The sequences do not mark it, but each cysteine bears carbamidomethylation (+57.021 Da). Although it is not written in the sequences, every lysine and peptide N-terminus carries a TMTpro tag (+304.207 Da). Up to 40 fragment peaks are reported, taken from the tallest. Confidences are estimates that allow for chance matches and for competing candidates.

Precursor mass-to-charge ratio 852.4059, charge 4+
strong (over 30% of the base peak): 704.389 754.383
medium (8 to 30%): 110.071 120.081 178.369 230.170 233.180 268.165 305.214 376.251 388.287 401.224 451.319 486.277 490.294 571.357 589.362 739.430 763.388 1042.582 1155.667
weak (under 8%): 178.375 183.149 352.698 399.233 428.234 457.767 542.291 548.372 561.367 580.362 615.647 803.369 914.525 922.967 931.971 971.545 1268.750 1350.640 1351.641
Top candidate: ANVDPLGALIHS(+79.97)DS(+79.97)ES(+79.97)DKEEK (95%)
Molecular formula: C118[13C]21H230N29[15N]6O56P3
Intensity explained: 51%
Bonds covered: 12 of 20
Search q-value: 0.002
From protein: FMR1-interacting protein NUFIP1 (Nufip1, Q9QXX8)
Stretches of unproven order: P5-L6, H11-D17, K18-E19
Peak annotations:
110.07 → imm. H
268.17 → internal PLG
305.21 → cleaved tag
376.25 → b1
451.32 → y1
490.29 → b2
561.37 → a3
571.36 → y4^2+
580.36 → y2
589.36 → b3
704.39 → b4
914.53 → b6
971.55 → b7
1042.58 → b8
1155.67 → b9
1268.75 → b10

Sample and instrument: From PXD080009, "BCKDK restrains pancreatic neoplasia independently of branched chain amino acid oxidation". Sample organism: Mus musculus. The sample: material: pancreas tissue; extract: phosphopeptide enrichment (Fe-NTA). Digestion enzyme: trypsin. Instrument: Orbitrap Fusion Lumos, HCD.